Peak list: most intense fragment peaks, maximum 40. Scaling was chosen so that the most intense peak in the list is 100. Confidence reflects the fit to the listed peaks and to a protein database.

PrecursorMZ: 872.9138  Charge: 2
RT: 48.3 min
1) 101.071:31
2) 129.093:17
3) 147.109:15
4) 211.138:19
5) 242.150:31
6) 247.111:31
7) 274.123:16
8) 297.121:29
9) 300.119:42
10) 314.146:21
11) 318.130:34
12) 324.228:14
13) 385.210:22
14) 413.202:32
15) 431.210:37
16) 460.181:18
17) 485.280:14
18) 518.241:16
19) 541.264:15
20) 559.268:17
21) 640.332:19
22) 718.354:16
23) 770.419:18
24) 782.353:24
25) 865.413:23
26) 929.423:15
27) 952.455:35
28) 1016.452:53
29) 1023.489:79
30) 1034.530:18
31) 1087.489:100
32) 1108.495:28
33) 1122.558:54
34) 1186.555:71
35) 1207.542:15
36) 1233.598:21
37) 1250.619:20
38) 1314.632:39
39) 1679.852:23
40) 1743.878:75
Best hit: ETSLQVASFTYSHM(ox)K
Confidence: 98%
Lower-ranked matches: none
Molecular formula: C76H117N19O26S
Calculated monoisotopic mass: 1743.8138 Da
Matched intensity: 64%
Peak labels:
m/z 518.241: y(4)
m/z 782.353: y(6)
m/z 929.423: y(7)
m/z 1016.452: y(8)
m/z 1087.489: y(9)
m/z 1186.555: y(10)
m/z 318.130: b(3)
m/z 431.210: b(4)
m/z 559.268: b(5)
m/z 1314.632: b(12)
m/z 718.354: y(6)-CH4SO
m/z 952.455: y(8)-CH4SO
m/z 1023.489: y(9)-CH4SO
m/z 1122.558: y(10)-CH4SO
m/z 1250.619: y(11)-CH4SO
m/z 300.119: b(3)-H2O
m/z 413.202: b(4)-H2O
m/z 541.264: b(5)-H2O
m/z 640.332: b(6)-H2O
m/z 242.150: internal-LQ
m/z 101.071: immonium Q

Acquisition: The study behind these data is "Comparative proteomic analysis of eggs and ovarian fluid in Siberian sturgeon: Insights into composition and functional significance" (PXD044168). The sample was sourced from Acipenser baerii. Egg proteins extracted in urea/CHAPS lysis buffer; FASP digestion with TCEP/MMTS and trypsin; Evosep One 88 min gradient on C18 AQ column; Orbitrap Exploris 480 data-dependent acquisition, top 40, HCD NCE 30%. The protease used was trypsin. Data acquired on Orbitrap Exploris 480.